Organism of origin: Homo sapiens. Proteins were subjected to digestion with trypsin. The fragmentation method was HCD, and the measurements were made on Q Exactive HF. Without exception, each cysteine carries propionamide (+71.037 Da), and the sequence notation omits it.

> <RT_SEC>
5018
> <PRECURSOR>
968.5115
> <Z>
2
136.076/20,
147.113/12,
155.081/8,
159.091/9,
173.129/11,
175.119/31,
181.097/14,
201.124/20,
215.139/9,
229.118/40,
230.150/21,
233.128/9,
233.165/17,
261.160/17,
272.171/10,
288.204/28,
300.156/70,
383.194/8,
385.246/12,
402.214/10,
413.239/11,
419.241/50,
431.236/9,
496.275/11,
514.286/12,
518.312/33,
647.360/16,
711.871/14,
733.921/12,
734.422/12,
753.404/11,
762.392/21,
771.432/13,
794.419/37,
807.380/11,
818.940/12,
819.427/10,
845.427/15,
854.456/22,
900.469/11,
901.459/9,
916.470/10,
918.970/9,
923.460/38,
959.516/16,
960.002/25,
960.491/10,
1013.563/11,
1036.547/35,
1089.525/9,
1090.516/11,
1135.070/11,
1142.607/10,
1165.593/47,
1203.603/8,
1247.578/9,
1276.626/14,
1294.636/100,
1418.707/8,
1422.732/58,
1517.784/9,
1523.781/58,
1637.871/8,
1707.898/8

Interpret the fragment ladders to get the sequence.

At charge 2+, a precursor m/z of 968.5115 gives a neutral mass of 1935.008 Da.

For the y series, read from the C-terminus and start from water plus a proton (19.018):
y1 175.119: +156.101 = R
y3 419.241: +244.122 = a gap, perhaps F + P, or L/I + M
y4 518.312: +99.071 = V
y5 647.360: +129.048 = E
y6 794.419: +147.059 = F
y7 923.460: +129.041 = E
y8 1036.547: +113.087 = L/I
y9 1165.593: +129.046 = E
y10 1294.636: +129.043 = E
y11 1422.732: +128.096 = K
y12 1523.781: +101.049 = T
y14 1707.898: +184.117 = a gap, perhaps A + L/I
Interval from the last y ion to the full peptide (MH+): 228.12 = a gap, perhaps D + L/I, or E + V

b ladder from the N-terminus, baseline proton = 1.007:
b2 229.118: +228.111 = a gap, perhaps D + L/I, or E + V, or M + P
b3 300.156: +71.038 = A
b4 413.239: +113.083 = L/I
b5 514.286: +101.047 = T
b7 771.432: +257.146 = a gap, perhaps E + K, or R + T
b8 900.469: +129.037 = E
b9 1013.563: +113.094 = L/I
b10 1142.607: +129.044 = E
b12 1418.707: +276.100 = a gap, perhaps E + F
b13 1517.784: +99.077 = V
Subtracting water and the last b ion from MH+: 400.22 = a gap (residues unknown)

Sequence with mass gaps: <228.111>ALTKEELEFEV<244.122>R. L is written for L/I.

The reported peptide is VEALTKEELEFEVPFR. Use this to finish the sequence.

228.111: VE, 228.111 by calculation
244.122: PF, 244.121 by calculation
Its calculated mass is 1934.999 Da, and the precursor gives 1935.008.

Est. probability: 0.99
Annotation:
175.119  y1
201.124  a2
215.139  internal-LT
229.118  b2
230.150  internal-TK
300.156  b3
385.246  a4
402.214  y3-NH3
413.239  b4
419.241  y3
496.275  b5-H2O
514.286  b5
518.312  y4
647.360  y5
711.871  y11 2+
753.404  b7-H2O
762.392  y12 2+
771.432  b7
794.419  y6
818.940  y13 2+
854.456  y14 2+
900.469  b8
918.970  y15 2+
923.460  y7
959.516  parent-H2O 2+
960.002  parent-NH3 2+
1013.563  b9
1036.547  y8
1142.607  b10
1165.593  y9
1276.626  y10-H2O
1294.636  y10
1418.707  b12
1422.732  y11
1517.784  b13
1523.781  y12
1707.898  y14